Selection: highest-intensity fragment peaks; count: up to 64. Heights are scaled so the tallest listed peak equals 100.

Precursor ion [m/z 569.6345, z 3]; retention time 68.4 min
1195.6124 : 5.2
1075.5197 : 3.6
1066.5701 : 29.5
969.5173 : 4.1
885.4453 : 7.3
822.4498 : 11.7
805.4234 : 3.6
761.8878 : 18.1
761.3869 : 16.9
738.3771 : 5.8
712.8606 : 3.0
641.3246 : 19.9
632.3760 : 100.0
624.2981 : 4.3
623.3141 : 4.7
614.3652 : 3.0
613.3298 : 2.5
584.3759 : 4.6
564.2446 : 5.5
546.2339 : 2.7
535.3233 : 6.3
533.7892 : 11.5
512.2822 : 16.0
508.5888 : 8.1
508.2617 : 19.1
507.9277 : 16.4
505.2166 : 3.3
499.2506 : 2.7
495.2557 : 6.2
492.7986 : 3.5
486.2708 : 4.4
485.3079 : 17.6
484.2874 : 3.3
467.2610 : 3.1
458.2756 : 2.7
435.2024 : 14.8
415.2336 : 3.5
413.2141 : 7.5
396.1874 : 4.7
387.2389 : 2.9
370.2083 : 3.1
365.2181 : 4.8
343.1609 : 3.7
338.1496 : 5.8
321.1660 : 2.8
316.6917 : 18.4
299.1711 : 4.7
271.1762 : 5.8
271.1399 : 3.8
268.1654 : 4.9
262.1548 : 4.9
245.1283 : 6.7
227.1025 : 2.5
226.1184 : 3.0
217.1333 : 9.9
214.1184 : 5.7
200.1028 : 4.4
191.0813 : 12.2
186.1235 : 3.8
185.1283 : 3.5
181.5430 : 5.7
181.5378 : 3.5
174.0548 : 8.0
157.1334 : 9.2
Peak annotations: y3+ +FAK (365.2181) | y5+ +GL (535.3233) | y5++ (268.1654) | y6+ +P (632.3760) | y6++ (316.6917) | y7+ +W(kyn) (822.4498) | y8+ +F (969.5173) | y9+ +P (1066.5701) | y9++ (533.7892) | y10+ +E (1195.6124) | b3+ +AAG (200.1028) | b4+ +V (299.1711) | b5+ +N (413.2141) | b6+ +V (512.2822) | b7+ +E (641.3246) | b8+ +P (738.3771) | b9+ +F (885.4453) | b10+ +W(kyn) (1075.5197) | y7-NH3+ (805.4234) | b5-NH3+ (396.1874) | b6-NH3+ (495.2557) | b7-H2O+ (623.3141) | b7-NH3+ (624.2981) | a4+ (271.1762) | a6+ (484.2874) | a7+ (613.3298) | int(VN-CO) (186.1235) | int(VN) (214.1184) | int(PF-CO) (217.1333) | int(EP) (227.1025) | int(PF) (245.1283) | int(GVN) (271.1399) | int(FW(kyn)) (338.1496) | int(NVE) (343.1609) | int(GVNV) (370.2083) | int(PGLF) (415.2336) | int(PFW(kyn)) (435.2024) | int(PGLFA) (486.2708) | int(EPFW(kyn)) (564.2446)
Sequence: AAGVNVEPFW(kyn)PGLFAK
Certainty: 90%
Matched intensity: 67% | Bonds covered: 10 of 15 | Protein: Large ribosomal subunit protein P1 (RPLP1, P05386) | Protein's organism: Homo sapiens | Observed mass: 1705.882 Da

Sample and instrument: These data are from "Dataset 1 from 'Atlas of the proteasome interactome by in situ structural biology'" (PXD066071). Organism(s): Homo sapiens. Conditions of this sample: treatment: in situ SDA crosslinking with UV; fraction: SEC fraction 8. Proteolysis was carried out with trypsin. The spectra were recorded on Orbitrap Eclipse.